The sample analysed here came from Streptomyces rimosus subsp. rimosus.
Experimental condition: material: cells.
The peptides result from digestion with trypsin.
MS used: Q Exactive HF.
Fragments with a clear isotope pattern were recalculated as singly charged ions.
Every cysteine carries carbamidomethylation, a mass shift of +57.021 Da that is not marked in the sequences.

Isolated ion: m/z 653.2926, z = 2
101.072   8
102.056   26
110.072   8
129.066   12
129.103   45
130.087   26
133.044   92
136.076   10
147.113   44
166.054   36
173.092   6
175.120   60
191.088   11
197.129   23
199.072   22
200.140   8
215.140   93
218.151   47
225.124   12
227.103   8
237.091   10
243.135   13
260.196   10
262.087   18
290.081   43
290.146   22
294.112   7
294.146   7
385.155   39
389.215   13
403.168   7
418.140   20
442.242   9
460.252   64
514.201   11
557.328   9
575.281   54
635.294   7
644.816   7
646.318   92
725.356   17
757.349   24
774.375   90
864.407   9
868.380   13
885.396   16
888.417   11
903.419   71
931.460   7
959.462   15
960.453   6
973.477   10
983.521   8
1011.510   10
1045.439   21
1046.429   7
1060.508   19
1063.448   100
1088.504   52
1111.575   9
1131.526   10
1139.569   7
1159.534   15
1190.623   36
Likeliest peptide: EICEQADAVDR
Probability: 99%
Next best: none close
PTMs: only the fixed ones
Chemical formula: C51H84N16O22S
Monoisotopic mass: 1304.5667 Da
Backbone bonds with an ion: 9 of 10
Protein: Glutamine--fructose-6-phosphate aminotransferase [isomerizing] (glmS4, A0ABY3Z5U5)
Residues: 260-270
Protein's organism: Streptomyces rimosus
Order taken from the database: E1-I2
Assignments: 101.07 [Q immonium]; 102.06 [a1]; 133.04 [C(cam) immonium]; 175.12 [y1]; 215.14 [a2]; 225.12 [b2-H2O]; 243.14 [b2]; 262.09 [internal-CE-CO]; 290.08 [internal-CE]; 290.15 [y2]; 385.16 [b3-H2O]; 389.22 [y3]; 403.17 [b3]; 418.14 [internal-CEQ]; 442.24 [y4-H2O]; 460.25 [y4]; 514.20 [b4-H2O]; 575.28 [y5]; 646.32 [y6]; 757.35 [y7-NH3]; 774.38 [y7]; 903.42 [y8]; 1045.44 [y9-H2O]; 1046.43 [y9-NH3]; 1063.45 [y9]